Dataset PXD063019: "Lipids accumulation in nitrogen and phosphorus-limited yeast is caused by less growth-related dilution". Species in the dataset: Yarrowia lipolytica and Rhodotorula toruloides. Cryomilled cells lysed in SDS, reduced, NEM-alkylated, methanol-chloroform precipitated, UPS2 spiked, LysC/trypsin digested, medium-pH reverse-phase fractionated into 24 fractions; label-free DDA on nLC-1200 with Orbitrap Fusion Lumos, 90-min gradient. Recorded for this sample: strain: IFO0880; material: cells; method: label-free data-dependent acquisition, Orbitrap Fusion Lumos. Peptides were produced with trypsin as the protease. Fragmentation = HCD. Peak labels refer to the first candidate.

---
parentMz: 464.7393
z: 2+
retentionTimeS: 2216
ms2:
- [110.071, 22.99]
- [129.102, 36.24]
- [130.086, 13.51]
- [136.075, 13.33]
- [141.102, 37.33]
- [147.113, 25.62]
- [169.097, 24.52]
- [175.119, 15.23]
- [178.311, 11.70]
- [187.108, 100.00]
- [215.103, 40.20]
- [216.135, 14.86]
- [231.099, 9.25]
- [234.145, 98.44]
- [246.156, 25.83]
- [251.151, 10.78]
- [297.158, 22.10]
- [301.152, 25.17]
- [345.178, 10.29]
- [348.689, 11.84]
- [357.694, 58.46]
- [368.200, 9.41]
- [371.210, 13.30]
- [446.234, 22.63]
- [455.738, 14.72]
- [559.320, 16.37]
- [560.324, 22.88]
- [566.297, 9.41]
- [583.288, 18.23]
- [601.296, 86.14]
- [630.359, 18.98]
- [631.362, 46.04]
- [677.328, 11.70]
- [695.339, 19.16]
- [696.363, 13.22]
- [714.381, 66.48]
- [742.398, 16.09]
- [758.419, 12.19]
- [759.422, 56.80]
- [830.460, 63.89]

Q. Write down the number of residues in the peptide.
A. The peptide has 8 residues.

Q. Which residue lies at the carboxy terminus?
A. Lysine, symbol K.

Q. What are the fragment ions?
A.
mz,ion
110.071,H immonium
129.102,y1-H2O
130.086,y1-NH3
147.113,y1
187.108,a2
215.103,b2
216.135,y2-H2O
231.099,int. TE
234.145,y2
251.151,int. IH
301.152,y5++
345.178,y3-H2O
348.689,y6-H2O++
357.694,y6++
455.738,parent-H2O++
566.297,b5
583.288,y5-H2O
601.296,y5
677.328,b6-H2O
695.339,b6
714.381,y6

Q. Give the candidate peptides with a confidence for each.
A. DVIHTESK
Assignment confidence: near certain, 99%

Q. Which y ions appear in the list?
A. y1, y2, y5 and y6.

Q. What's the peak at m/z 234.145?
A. The identity of the m/z 234.145 peak is y2: the last 2 residues (SK), charge 1+.

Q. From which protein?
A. Negative regulator of the PHO system (Rt10032_c07g3125, A0A511KFF7, Rhodotorula toruloides), residues 66 to 73; it is shared, with other genes numbering 2.

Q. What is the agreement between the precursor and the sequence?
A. The theoretical m/z is 464.7404, which gives an error of -2.3 ppm.